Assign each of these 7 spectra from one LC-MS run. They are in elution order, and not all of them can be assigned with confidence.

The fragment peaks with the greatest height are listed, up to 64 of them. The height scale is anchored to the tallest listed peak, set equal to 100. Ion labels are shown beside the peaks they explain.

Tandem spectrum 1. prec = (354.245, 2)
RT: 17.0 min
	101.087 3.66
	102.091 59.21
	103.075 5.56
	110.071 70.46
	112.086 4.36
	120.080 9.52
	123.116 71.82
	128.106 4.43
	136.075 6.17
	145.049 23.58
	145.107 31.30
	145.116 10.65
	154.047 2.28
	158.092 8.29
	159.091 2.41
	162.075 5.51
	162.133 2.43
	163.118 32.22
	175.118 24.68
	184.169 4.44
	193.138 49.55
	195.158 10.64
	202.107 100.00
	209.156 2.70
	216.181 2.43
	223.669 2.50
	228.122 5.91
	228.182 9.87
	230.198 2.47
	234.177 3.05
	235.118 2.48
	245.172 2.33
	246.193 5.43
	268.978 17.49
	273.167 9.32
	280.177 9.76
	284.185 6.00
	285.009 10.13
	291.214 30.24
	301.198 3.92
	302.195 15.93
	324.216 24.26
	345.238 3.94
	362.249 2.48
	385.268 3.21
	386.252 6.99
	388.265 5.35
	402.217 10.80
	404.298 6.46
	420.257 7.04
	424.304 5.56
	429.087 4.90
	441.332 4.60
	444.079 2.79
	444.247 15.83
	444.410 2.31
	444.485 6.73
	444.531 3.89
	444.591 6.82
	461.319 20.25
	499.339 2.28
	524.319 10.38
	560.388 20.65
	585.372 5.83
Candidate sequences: unidentified

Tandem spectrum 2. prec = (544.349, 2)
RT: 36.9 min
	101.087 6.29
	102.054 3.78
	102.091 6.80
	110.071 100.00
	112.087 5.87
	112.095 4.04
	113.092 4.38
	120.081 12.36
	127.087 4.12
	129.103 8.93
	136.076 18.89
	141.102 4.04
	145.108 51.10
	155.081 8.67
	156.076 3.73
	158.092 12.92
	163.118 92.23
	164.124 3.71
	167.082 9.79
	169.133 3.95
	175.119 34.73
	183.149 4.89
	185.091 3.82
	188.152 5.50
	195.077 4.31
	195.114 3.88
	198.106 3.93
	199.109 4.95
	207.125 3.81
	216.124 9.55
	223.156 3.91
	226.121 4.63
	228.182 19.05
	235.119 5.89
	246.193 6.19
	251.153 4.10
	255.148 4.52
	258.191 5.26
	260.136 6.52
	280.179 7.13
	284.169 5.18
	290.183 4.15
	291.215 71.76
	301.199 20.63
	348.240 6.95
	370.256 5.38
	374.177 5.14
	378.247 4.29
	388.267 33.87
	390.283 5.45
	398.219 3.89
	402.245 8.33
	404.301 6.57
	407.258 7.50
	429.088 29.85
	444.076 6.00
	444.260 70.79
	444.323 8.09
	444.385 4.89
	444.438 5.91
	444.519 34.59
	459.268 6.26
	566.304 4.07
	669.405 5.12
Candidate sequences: no reliable match

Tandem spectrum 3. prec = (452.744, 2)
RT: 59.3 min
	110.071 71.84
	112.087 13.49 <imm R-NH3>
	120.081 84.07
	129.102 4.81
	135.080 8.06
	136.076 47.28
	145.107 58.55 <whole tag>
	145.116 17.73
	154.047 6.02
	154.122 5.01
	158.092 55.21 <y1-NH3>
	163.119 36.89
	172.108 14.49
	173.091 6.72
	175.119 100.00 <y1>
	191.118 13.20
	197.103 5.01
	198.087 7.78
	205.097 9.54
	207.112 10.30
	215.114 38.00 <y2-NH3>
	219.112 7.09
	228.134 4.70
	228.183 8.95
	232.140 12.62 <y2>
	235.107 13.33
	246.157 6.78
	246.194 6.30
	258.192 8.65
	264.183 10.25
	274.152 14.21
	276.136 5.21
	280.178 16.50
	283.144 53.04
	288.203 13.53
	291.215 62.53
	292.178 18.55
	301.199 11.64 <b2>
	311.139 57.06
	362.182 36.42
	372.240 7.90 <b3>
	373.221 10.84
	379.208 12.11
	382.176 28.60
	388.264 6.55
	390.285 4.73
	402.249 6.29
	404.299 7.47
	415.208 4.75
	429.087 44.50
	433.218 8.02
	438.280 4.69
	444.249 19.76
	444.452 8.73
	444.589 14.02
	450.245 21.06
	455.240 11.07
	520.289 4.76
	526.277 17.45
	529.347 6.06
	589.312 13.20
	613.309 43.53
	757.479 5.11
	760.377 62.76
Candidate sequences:
1) [+144.1021]-GVAGPM[+15.9949]GR: 0.70

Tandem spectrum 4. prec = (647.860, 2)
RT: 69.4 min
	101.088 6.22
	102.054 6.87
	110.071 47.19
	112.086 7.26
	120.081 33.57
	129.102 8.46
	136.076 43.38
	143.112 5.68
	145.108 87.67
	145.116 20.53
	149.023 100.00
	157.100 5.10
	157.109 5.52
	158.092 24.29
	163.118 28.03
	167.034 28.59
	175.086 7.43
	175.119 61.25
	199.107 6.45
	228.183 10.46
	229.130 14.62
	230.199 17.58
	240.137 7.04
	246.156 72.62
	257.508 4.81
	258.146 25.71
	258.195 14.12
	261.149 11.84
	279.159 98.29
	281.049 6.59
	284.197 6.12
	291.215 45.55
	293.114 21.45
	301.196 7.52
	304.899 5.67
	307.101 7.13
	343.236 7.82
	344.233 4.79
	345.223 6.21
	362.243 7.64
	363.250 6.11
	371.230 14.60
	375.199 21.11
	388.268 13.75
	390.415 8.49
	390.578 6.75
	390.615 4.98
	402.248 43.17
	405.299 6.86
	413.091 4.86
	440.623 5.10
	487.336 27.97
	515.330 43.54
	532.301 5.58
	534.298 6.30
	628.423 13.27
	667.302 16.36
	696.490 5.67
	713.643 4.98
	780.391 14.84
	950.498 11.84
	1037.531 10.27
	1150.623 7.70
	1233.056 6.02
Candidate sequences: unassigned

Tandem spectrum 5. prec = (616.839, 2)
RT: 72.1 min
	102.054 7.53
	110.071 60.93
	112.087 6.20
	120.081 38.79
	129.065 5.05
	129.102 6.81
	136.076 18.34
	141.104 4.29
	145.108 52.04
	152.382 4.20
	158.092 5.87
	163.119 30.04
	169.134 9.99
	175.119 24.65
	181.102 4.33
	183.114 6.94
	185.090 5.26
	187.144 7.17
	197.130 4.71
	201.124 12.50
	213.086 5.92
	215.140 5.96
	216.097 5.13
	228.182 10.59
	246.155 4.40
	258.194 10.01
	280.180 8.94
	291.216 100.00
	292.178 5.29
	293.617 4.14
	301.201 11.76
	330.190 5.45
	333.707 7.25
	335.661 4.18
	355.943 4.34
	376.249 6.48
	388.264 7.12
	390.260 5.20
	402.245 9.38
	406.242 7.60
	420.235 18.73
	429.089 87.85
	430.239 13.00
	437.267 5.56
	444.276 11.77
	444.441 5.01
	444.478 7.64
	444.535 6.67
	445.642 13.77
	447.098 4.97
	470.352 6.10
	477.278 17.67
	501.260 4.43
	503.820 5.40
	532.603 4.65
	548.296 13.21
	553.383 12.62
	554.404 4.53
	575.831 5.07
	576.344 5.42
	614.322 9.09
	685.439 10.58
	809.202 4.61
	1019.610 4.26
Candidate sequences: no reliable match

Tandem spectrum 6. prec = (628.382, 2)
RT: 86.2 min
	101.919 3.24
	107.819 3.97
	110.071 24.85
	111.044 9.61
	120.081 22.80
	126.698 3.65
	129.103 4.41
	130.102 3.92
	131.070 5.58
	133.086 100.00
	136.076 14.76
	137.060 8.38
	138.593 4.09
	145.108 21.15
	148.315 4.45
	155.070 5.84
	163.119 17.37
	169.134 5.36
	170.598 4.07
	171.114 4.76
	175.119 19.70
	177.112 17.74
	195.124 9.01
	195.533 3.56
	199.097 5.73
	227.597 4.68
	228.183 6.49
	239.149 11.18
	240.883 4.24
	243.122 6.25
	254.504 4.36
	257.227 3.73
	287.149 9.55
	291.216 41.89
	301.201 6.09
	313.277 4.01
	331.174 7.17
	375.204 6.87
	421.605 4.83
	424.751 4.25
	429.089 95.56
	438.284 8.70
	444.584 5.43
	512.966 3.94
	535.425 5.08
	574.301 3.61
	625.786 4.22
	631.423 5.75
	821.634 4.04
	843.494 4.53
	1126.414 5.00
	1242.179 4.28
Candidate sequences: none found

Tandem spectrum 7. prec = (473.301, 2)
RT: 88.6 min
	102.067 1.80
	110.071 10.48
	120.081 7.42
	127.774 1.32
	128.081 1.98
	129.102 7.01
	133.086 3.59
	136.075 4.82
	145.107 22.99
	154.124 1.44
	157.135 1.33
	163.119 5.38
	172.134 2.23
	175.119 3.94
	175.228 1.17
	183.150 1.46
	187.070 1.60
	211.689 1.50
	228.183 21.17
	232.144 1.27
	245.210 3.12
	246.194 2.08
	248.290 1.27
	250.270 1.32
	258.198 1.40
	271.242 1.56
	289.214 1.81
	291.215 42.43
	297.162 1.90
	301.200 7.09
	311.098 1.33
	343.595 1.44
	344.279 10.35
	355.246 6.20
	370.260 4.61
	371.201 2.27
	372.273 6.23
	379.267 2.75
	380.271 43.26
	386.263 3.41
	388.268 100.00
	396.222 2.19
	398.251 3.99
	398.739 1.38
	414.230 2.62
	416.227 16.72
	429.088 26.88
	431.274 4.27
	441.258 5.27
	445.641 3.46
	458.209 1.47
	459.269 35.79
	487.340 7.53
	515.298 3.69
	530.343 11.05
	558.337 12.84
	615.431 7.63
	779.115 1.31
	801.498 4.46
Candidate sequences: unidentified

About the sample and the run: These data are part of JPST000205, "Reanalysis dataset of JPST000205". Source species: Homo sapiens. Sample details: strain: HCT116; material: cells; health: colorectal cancer; itraq mix: metastatic clone (116, 117) vs non-metastatic parent clone (114, 115). The protease here was trypsin. The instrument in this experiment was LTQ Orbitrap Velos.